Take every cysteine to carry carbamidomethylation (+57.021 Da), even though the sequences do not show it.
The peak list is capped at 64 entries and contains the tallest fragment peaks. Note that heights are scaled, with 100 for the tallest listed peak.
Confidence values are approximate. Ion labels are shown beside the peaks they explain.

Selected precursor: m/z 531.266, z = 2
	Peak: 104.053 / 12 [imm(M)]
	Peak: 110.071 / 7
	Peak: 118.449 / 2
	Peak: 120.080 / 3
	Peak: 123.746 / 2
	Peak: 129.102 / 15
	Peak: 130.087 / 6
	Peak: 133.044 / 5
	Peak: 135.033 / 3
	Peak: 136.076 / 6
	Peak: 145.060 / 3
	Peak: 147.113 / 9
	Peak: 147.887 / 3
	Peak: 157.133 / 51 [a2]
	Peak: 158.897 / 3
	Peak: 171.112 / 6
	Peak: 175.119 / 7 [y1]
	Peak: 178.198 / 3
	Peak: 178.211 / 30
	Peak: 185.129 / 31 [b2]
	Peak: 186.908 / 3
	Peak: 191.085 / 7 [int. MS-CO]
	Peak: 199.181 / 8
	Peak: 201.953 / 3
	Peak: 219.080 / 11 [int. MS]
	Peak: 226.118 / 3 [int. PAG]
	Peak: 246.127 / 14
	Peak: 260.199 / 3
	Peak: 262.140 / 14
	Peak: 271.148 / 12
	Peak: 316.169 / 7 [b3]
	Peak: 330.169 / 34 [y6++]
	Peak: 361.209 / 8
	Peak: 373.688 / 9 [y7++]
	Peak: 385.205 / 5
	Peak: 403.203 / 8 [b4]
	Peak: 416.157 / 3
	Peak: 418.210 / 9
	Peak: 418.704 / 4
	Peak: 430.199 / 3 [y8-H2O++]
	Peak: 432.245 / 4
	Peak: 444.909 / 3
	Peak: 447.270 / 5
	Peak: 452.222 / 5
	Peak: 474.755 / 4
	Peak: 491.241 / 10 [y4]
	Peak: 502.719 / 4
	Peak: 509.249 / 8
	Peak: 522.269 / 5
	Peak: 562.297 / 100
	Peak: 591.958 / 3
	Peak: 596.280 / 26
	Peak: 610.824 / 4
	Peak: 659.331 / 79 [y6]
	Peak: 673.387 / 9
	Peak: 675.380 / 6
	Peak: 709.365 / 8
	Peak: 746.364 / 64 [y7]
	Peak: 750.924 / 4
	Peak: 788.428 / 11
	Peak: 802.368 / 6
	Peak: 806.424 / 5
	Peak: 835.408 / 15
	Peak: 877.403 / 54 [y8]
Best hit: ALMSPAGMQR, probability 0.99
PTMs: none | Elemental formula: C43H76N14O13S2 | Calculated mass: 1060.5158 Da | Backbone bonds with an ion: 5 of 9 | Measured neutral mass: 1060.517 Da | Order taken from the database: A1-L2, P5-A6, G7-Q9

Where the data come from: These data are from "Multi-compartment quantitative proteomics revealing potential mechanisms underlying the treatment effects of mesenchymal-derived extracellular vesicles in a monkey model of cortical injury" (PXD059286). This one is from Macaca mulatta. Recorded for this sample: material: depleted plasma; health: cortical injury of primary motor cortex; time: 14 days after injury (before second infusion). Digestion protease: trypsin. Precursors were fragmented using HCD; instrument: Orbitrap Fusion Lumos.